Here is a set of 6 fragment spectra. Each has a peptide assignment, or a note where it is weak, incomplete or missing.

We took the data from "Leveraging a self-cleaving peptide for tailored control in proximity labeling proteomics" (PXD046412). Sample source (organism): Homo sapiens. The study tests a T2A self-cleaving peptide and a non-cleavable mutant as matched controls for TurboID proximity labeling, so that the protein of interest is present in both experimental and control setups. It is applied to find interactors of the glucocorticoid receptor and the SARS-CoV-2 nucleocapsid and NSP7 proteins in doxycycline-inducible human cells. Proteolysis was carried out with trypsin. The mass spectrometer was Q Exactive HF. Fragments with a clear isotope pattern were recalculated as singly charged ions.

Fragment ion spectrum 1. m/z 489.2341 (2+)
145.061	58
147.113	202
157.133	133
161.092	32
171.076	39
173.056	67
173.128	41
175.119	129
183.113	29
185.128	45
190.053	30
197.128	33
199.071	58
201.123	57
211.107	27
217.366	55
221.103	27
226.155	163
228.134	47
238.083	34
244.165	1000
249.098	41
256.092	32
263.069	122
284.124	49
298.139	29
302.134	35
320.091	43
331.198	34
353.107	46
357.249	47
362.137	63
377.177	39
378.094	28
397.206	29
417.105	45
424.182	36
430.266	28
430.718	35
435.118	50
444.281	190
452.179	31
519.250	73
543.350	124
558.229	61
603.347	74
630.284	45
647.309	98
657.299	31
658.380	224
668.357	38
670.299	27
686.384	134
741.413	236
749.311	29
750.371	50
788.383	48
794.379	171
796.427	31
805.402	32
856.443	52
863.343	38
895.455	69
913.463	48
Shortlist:
1) GDM(ox)DVSLPK (prob. 0.98)
Mods: oxidation on M3
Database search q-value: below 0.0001
Source protein: Neuroblast differentiation-associated protein AHNAK (AHNAK, Q09666)
Precursor neutral mass: 976.454 Da
Peak annotations: a2 = 145.061 | y1 = 147.113 | b2 = 173.056 | int(SL-CO) = 173.128 | int(SL-H2O) = 183.113 | int(SL) = 201.123 | y2-H2O = 226.155 | y2 = 244.165 | b3-CH4SO = 256.092 | int(DM(ox)) = 263.069 | int(DVS-H2O) = 284.124 | int(DVS) = 302.134 | b3 = 320.091 | y3 = 357.249 | int(M(ox)DV) = 362.137 | int(DM(ox)D) = 378.094 | b4-H2O = 417.105 | b4 = 435.118 | y4 = 444.281 | y5 = 543.350 | y6 = 658.380 | b7-CH4SO = 670.299 | y7-CH4SO = 741.413 | y7-NH3 = 788.383 | y8-CH4SO = 856.443

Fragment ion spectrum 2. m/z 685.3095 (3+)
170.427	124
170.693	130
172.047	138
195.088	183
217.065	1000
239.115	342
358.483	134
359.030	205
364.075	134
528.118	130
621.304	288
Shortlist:
1) NNQFFRGEDNPNVESMR (prob. 0.60)
Precursor neutral mass: 2052.907 Da
Peak annotations: y5 = 621.304

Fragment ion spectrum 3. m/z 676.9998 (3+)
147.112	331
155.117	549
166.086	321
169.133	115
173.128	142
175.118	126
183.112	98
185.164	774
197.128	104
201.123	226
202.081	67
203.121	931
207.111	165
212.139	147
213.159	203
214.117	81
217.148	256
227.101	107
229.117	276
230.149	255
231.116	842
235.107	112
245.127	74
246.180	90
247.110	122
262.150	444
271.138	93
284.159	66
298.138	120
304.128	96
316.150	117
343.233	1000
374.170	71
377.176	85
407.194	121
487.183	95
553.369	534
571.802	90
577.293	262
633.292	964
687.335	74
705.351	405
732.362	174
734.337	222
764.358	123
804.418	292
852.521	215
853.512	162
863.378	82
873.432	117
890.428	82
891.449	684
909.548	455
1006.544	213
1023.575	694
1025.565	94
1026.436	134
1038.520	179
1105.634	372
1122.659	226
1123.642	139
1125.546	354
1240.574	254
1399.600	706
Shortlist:
1) VLSTTKPFEYETPEMEK (prob. 0.99)
Mods: none
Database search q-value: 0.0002
Source protein: Gamma-interferon-inducible protein 16 (IFI16, Q16666)
Precursor neutral mass: 2027.978 Da
Peak annotations: y1 = 147.112 | a2 = 185.164 | b2 = 213.159 | int(PFE) = 374.170 | y3 = 407.194 | int(PEME) = 487.183 | y5 = 633.292 | y6 = 734.337 | y12^2 = 764.358 | y7 = 863.378 | y8 = 1026.436 | y11 = 1399.600

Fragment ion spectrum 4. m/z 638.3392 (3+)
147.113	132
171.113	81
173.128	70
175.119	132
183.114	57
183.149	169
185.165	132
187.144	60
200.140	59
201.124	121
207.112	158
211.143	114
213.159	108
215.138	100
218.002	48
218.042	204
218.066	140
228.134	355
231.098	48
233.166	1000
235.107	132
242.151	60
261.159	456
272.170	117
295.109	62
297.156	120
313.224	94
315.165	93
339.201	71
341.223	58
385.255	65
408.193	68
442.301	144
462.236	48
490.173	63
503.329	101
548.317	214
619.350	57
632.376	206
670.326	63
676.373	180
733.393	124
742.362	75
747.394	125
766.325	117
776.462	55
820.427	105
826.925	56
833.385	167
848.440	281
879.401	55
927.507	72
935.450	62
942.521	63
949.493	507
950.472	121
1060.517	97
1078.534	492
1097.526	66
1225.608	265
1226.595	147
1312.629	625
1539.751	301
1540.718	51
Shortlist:
1) EALAEHADLKSM(ox)VELIK (prob. 0.40)
Precursor neutral mass: 1911.996 Da
Peak annotations: y1 = 147.113 | y3^2 = 187.144 | y15-NH3^2 = 848.440 | b9 = 950.472 | b10 = 1078.534 | b12 = 1312.629 | b14 = 1540.718

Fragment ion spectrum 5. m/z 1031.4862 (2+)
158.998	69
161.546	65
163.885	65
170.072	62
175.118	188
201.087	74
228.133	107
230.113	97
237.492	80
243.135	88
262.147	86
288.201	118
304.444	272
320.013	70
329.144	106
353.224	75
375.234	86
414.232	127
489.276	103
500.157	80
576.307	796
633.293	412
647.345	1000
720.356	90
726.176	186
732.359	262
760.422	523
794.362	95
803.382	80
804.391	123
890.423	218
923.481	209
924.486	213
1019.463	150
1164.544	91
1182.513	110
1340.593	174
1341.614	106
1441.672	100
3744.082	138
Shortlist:
1) LDCYEGLIECYLASNSIR (prob. 0.90)
Mods: none
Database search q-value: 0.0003
Source protein: Anaphase-promoting complex subunit 7 (ANAPC7, Q9UJX3)
Precursor neutral mass: 2060.958 Da
Peak annotations: y1 = 175.118 | y2 = 288.201 | y3 = 375.234 | y4 = 489.276 | y5 = 576.307 | y6 = 647.345 | y7 = 760.422 | y8 = 923.481 | y8 13C = 924.486

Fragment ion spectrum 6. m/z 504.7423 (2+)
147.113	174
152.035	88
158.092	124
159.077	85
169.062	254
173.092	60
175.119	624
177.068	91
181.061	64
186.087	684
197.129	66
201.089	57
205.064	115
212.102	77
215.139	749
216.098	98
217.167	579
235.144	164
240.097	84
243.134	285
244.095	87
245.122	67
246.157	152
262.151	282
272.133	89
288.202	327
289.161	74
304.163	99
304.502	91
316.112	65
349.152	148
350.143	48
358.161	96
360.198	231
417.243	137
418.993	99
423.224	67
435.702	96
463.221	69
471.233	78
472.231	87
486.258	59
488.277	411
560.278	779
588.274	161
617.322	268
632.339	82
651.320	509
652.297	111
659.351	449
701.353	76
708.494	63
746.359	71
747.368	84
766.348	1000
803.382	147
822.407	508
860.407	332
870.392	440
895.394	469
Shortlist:
1) LEDYQANR (prob. 0.99)
Mods: none
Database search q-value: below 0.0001
Source protein: Nuclear pore complex protein Nup98-Nup96 (NUP98, P52948)
Precursor neutral mass: 1007.470 Da
Peak annotations: y1-NH3 = 158.092 | y1 = 175.119 | a2 = 215.139 | b2 = 243.134 | y2-NH3 = 272.133 | y2 = 289.161 | b3 = 358.161 | y3 = 360.198 | y4-NH3 = 471.233 | y5 = 651.320 | y6 = 766.348 | y7 = 895.394